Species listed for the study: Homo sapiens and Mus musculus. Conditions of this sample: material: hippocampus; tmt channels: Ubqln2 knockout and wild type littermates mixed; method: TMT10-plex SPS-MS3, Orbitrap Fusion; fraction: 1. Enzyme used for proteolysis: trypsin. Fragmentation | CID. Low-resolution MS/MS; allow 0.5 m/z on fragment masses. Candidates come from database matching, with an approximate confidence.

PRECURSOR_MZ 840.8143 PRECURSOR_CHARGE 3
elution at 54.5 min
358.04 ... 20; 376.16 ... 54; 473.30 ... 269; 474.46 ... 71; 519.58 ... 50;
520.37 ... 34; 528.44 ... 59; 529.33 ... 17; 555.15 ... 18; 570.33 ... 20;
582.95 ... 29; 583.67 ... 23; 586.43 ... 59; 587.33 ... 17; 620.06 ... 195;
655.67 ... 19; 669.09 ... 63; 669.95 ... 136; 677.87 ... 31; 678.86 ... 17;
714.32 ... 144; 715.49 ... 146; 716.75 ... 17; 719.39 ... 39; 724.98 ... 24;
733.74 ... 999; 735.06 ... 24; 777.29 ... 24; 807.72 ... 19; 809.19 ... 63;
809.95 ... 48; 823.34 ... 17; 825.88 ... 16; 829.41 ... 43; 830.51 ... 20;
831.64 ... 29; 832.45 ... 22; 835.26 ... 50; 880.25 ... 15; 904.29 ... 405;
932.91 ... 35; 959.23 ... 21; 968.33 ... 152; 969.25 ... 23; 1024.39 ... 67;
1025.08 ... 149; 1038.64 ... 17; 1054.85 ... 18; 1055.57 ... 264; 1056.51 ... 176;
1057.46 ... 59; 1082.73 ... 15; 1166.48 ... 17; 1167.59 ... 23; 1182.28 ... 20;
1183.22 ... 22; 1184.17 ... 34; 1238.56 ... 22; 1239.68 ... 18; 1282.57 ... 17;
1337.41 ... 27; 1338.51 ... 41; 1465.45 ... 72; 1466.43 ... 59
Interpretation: [TMT6plex]-QK[TMT6plex]PPEAEVQPEDGALPK[TMT6plex] (prob. 0.99)
Modified residues: a TMT 6/10/11-plex tag on the N-terminus, a TMT 6/10/11-plex tag on K2 and a TMT 6/10/11-plex tag on K17
Molecular formula: C104[13C]12H189N24[15N]3O34
Theoretical neutral mass: 2519.4204 Da
Precursor mass error: +0.3 ppm
Bonds covered: 8 of 16
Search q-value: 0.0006
Observed mass: 2519.421 Da
Stretches of unproven order: Q1-K2, P3-E7, V8-Q9, P10-E11, G13-A14
Ion assignments:
358.04 ... 20 = unknown; 376.16 ... 54 = y1; 473.30 ... 269 = y2; 474.46 ... 71 = y2 isotope; 519.58 ... 50 = unknown;
520.37 ... 34 = unknown; 528.44 ... 59 = y8²⁺; 529.33 ... 17 = unknown; 555.15 ... 18 = unknown; 570.33 ... 20 = unknown;
582.95 ... 29 = unknown; 583.67 ... 23 = unknown; 586.43 ... 59 = y3; 587.33 ... 17 = y3 isotope; 620.06 ... 195 = b7²⁺;
655.67 ... 19 = unknown; 669.09 ... 63 = unknown; 669.95 ... 136 = unknown; 677.87 ... 31 = unknown; 678.86 ... 17 = unknown;
714.32 ... 144 = y5; 715.49 ... 146 = b2; 716.75 ... 17 = unknown; 719.39 ... 39 = unknown; 724.98 ... 24 = unknown;
733.74 ... 999 = b9²⁺; 735.06 ... 24 = unknown; 777.29 ... 24 = unknown; 807.72 ... 19 = unknown; 809.19 ... 63 = unknown;
809.95 ... 48 = unknown; 823.34 ... 17 = unknown; 825.88 ... 16 = unknown; 829.41 ... 43 = y6; 830.51 ... 20 = y6 isotope;
831.64 ... 29 = unknown; 832.45 ... 22 = unknown; 835.26 ... 50 = unknown; 880.25 ... 15 = unknown; 904.29 ... 405 = b12²⁺;
932.91 ... 35 = unknown; 959.23 ... 21 = unknown; 968.33 ... 152 = b14²⁺; 969.25 ... 23 = unknown; 1024.39 ... 67 = unknown;
1025.08 ... 149 = unknown; 1038.64 ... 17 = unknown; 1054.85 ... 18 = unknown; 1055.57 ... 264 = y8; 1056.51 ... 176 = y8 isotope;
1057.46 ... 59 = unknown; 1082.73 ... 15 = unknown; 1166.48 ... 17 = unknown; 1167.59 ... 23 = unknown; 1182.28 ... 20 = unknown;
1183.22 ... 22 = unknown; 1184.17 ... 34 = unknown; 1238.56 ... 22 = b7; 1239.68 ... 18 = b7 isotope; 1282.57 ... 17 = unknown;
1337.41 ... 27 = unknown; 1338.51 ... 41 = unknown; 1465.45 ... 72 = unknown; 1466.43 ... 59 = unknown